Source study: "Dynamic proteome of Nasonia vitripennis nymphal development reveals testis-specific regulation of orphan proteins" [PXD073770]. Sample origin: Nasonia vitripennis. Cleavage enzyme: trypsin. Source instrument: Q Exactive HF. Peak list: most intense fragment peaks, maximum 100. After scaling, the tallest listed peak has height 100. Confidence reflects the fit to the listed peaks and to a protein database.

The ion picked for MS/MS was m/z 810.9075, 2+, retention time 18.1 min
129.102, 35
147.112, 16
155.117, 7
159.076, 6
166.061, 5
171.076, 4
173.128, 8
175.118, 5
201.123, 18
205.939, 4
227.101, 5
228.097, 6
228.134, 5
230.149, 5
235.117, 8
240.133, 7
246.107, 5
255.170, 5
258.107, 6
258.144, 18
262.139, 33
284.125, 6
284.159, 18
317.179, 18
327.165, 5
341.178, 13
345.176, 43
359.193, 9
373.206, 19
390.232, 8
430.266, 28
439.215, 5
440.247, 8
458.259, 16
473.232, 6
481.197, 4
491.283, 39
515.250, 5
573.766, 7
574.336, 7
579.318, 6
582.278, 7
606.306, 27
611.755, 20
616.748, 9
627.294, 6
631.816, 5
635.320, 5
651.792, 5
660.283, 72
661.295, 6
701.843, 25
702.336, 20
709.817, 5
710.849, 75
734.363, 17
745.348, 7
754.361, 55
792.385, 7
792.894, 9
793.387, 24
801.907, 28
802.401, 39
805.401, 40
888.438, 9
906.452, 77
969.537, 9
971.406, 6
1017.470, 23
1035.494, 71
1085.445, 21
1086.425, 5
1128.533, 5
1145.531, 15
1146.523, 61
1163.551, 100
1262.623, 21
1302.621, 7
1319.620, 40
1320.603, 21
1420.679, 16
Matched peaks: 147.112 is y1 +K | 262.139 is y2 +D | 390.232 is y3 +K | 491.283 is y4 +T | 606.306 is y5 +D | 734.363 is y6 +Q | 805.401 is y7 +A | 906.452 is y8 +T | 1035.494 is y9 +E | 1163.551 is y10 +Q | 582.278 is y10(2+) | 1262.623 is y11 +V | 631.816 is y11(2+) | 1319.620 is y12 +G | 1420.679 is y13 +T | 710.849 is y13(2+) | 754.361 is y14(2+) +S | 201.123 is b2 +IS | 359.193 is b4 +TG | 458.259 is b5 +V | 129.102 is y1-18 | 373.206 is y3-17 | 888.438 is y8-18 | 1017.470 is y9-18 | 1145.531 is y10-18 | 1146.523 is y10-17 | 573.766 is y10-17(2+) | 1302.621 is y12-17 | 701.843 is y13-18(2+) | 702.336 is y13-17(2+) | 745.348 is y14-18(2+) | 284.159 is b3-18 | 341.178 is b4-18 | 440.247 is b5-18 | 173.128 is a2 | 430.266 is a5 | 801.907 is precursor-18(2+) | 802.401 is precursor-17(2+) | 159.076 is int TG | 228.097 is int STG-18 | 228.134 is int VQ | 230.149 is int TK | 240.133 is int TGV-18 | 246.107 is int STG | 258.107 is int QE | 258.144 is int TGV | 327.165 is int DTK-18 | 345.176 is int DTK | 473.232 is int QDTK
Shortlist:
1) ISTGVQETAQDTKDK | confident
PTMs: none; Molecular formula: C66H113N19O28; Error: +0.1 ppm; Share of listed intensity explained: 78%; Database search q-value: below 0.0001; Precursor neutral mass: 1619.800 Da; Residues the ladder does not order: none